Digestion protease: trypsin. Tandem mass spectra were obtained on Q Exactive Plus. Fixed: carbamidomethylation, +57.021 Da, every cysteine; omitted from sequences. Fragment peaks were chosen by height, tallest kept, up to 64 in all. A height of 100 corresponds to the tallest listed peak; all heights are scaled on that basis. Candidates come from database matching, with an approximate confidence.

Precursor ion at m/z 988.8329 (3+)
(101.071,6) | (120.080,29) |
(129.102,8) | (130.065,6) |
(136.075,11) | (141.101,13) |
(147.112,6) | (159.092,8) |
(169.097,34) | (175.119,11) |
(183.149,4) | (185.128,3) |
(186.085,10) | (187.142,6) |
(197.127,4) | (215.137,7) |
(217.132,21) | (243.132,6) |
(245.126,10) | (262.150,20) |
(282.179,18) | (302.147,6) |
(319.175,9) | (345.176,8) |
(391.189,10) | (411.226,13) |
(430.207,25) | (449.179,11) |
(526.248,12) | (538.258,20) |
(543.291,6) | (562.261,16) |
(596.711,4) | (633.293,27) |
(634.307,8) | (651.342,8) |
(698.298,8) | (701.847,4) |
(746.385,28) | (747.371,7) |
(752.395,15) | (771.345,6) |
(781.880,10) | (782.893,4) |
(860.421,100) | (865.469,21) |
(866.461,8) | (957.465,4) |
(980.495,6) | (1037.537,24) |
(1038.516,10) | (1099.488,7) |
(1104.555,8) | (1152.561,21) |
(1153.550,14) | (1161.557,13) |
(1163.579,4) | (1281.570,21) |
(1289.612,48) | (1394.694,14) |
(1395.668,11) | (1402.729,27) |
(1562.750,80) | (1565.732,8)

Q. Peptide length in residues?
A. Length: 27 residues.

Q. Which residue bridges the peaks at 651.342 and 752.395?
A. The residue matching the gap of 101.053 is threonine (T), residue mass 101.048.

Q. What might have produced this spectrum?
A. [Gln->pyro-Glu]-QEAHLALNPFGQIPALEDGDLTLFESR
Certainty: 99%
Alternatives: n/a

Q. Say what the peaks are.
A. 101.07 = imm Q, 120.08 = imm F, 141.10 = internal-PA-CO, 169.10 = internal-PA, 175.12 = y1, 185.13 = internal-LA, 186.09 = internal-GQ, 187.14 = internal-LT-CO, 197.13 = internal-LT-H2O, 215.14 = internal-LT, 243.13 = internal-LE, 245.13 = y2-NH3, 262.15 = y2, 282.18 = internal-IPA, 302.15 = internal-PFG, 391.19 = y3, 430.21 = internal-PFGQ, 449.18 = b4, 526.25 = internal-PALED, 538.26 = y4, 543.29 = internal-PFGQI, 562.26 = b5, 633.29 = b6, 634.31 = y5-NH3, 651.34 = y5, 701.85 = b13++, 746.39 = b7, 752.40 = y6, 781.88 = y14++, 860.42 = b8, 865.47 = y7, 957.47 = b9, 980.50 = y8, 1037.54 = y9, 1104.56 = b10, 1152.56 = y10, 1161.56 = b11, 1281.57 = y11, 1289.61 = b12, 1394.69 = y12, 1395.67 = b26++, 1402.73 = b13, 1562.75 = y14

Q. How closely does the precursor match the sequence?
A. The m/z calculates to 988.8294, so the error is +3.5 ppm.

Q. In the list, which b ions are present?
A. b4, b5, b6, b7, b8, b9, b10, b11, b12, b13 and b26.

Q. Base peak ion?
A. Peak at m/z 860.421, assigned b8: the first 8 residues (QEAHLALN), charge 1+.

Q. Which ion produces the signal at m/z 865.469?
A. m/z 865.469 corresponds to y7, i.e. the last 7 residues (LTLFESR), charge 1+.